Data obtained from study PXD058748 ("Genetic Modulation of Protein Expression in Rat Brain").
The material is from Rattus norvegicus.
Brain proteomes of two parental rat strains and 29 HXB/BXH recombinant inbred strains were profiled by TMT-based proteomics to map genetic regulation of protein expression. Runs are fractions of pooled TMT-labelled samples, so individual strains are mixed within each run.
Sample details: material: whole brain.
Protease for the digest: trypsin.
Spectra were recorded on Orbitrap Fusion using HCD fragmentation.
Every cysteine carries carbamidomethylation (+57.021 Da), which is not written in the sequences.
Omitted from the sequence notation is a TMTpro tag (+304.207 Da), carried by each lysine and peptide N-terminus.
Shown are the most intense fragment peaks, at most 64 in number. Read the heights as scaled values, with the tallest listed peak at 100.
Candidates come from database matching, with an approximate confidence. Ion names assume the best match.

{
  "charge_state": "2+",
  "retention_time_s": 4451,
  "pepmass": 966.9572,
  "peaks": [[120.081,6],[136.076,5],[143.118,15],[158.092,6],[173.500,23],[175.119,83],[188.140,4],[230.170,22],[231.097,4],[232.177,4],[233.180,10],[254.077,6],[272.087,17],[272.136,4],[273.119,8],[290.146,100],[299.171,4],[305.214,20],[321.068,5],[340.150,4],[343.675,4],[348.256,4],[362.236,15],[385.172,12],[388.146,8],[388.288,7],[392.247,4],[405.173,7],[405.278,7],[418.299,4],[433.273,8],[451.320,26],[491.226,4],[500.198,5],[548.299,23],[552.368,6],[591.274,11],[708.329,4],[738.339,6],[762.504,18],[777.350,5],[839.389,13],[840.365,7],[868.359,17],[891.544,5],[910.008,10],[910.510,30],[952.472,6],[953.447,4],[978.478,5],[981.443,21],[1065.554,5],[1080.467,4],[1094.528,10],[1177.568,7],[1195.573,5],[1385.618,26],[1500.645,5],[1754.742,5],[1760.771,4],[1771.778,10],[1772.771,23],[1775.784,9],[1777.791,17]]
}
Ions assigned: imm F 120.081 | y1-NH3 158.092 | y1 175.119 | y2-H2O 272.136 | y2-NH3 273.119 | y2 290.146 | tag ion 305.214 | internal CC 321.068 | b1 362.236 | y3-NH3 388.146 | y3 405.173 | a2 405.278 | b2 433.273 | b3 548.299 | y5 591.274 | b4 708.329 | y6 738.339 | y7 839.389 | a5 840.365 | b5 868.359 | y8 952.472 | a6 953.447 | b6 981.443 | y9 1065.554 | b7 1094.528 | b8-H2O 1177.568 | b8 1195.573 | y11 1385.618 | y12 1500.645
Rank 1: GADCCLLTFSVDDR 0.99
Modifications: only the fixed ones; Calculated monoisotopic mass: 1931.9042 Da; Precursor error: -2.2 ppm; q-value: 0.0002; Protein match: small monomeric GTPase (Rab9b, D3ZP15); Position in protein: 79-92